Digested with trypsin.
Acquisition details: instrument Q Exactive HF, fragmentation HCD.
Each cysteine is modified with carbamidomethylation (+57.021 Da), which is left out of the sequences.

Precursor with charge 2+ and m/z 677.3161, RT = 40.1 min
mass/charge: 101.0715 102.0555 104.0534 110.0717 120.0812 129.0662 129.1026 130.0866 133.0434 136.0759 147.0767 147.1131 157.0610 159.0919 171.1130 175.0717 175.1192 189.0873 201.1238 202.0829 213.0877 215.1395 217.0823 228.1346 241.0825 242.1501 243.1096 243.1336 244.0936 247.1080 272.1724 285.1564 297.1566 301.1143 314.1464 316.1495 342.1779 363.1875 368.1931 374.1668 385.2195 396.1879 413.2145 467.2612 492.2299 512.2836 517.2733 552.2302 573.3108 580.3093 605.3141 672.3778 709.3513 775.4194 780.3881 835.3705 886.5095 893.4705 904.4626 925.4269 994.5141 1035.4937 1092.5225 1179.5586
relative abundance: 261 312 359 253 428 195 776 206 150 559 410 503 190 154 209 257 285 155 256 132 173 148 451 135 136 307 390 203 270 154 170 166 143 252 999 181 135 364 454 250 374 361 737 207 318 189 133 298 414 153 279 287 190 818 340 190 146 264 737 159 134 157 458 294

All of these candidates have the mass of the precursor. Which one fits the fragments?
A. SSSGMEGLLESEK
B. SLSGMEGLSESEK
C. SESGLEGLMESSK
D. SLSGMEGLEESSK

It's A: SSSGMEGLLESEK. The counts of b and y ions that match are 10 for A, 4 for B, 2 for C and 2 for D.

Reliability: 99%
Fragment ions: y1 147.11; y3 363.19; y4 492.23; y5 605.31; y7 775.42; y8 904.46; y9 1035.49; y10 1092.52; y11 1179.56; b2 175.07; y1-H2O 129.10; y1-NH3 130.09; b2-H2O 157.06; b3-H2O 244.09; b4-H2O 301.11; a2 147.08; immonium E 102.06; immonium M 104.05